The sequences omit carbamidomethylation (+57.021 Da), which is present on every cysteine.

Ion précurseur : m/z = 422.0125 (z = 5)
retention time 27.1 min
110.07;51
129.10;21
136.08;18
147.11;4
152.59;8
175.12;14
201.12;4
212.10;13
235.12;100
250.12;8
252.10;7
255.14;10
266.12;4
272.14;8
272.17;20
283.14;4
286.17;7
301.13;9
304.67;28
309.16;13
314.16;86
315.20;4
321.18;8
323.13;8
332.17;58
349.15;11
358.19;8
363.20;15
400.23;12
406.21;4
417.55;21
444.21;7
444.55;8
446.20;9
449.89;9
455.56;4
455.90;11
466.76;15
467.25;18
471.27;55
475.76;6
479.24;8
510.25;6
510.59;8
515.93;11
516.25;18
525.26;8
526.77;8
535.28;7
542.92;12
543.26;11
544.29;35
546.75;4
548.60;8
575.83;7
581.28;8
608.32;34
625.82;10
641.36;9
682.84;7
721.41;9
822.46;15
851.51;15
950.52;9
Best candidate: HPPPNQANYHQTLHAQPR (0.99)
Modifications: none; Molecular formula: C92H136N32O26; Cleavages seen: 15 of 17; From protein: Mitogen-activated protein kinase kinase kinase 14 (MAP3K14, Q99558); Location: 674-691; Observed mass: 2105.026 Da; Order taken from the database: H1-P2, P4-N5
Matched peaks: 175.12 -> y(1), 272.17 -> y(2), 400.23 -> y(3), 471.27 -> y(4), 608.32 -> y(5), 304.67 -> y(5)^2, 721.41 -> y(6), 822.46 -> y(7), 950.52 -> y(8), 475.76 -> y(8)^2, 544.29 -> y(9)^2, 363.20 -> y(9)^3, 625.82 -> y(10)^2, 417.55 -> y(10)^3, 682.84 -> y(11)^2, 455.56 -> y(11)^3, 479.24 -> y(12)^3, 235.12 -> b(2), 332.17 -> b(3), 543.26 -> b(5), 272.14 -> b(5)^2, 255.14 -> y(2)-NH3, 466.76 -> y(8)-H2O^2, 467.25 -> y(8)-NH3^2, 535.28 -> y(9)-H2O^2, 314.16 -> b(3)-H2O, 525.26 -> b(5)-H2O, 212.10 -> internal-PN, 266.12 -> internal-HQ, 301.13 -> internal-YH, 309.16 -> internal-PPN, 349.15 -> internal-ANY, 406.21 -> internal-PPPN, 110.07 -> imm(H), 136.08 -> imm(Y)

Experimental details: Organism of origin: Homo sapiens. The peptides result from digestion with trypsin. Fragmentation = HCD.